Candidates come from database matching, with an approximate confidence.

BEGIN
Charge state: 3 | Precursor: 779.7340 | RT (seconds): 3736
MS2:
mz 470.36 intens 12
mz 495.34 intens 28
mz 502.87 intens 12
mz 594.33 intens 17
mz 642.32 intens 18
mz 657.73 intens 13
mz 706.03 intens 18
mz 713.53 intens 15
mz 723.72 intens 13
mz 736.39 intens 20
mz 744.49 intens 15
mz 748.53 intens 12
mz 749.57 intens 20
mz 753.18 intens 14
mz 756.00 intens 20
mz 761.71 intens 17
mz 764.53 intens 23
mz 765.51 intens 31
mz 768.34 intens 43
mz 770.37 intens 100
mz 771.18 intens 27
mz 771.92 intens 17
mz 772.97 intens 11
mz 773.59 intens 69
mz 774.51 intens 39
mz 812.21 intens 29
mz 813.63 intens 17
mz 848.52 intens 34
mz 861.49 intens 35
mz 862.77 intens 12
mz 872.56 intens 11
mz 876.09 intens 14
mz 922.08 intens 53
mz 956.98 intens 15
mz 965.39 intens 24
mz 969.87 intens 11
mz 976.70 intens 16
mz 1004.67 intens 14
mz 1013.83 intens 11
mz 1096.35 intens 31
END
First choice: AAANSNLPPPTFSFSQLVSNFK
Estimated probability: 0.60
Explained peaks: 495.34 (y4) | 594.33 (y5) | 642.32 (b7) | 848.52 (y15++) | 872.56 (b17++) | 922.08 (b18++) | 965.39 (b19++) | 1096.35 (b21++)

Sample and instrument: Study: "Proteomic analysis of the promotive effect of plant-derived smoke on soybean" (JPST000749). Experimental condition: organism: Glycine max (soybean). Cleaved with trypsin. Source instrument: LTQ Orbitrap. Fragment tolerance: 0.5 m/z.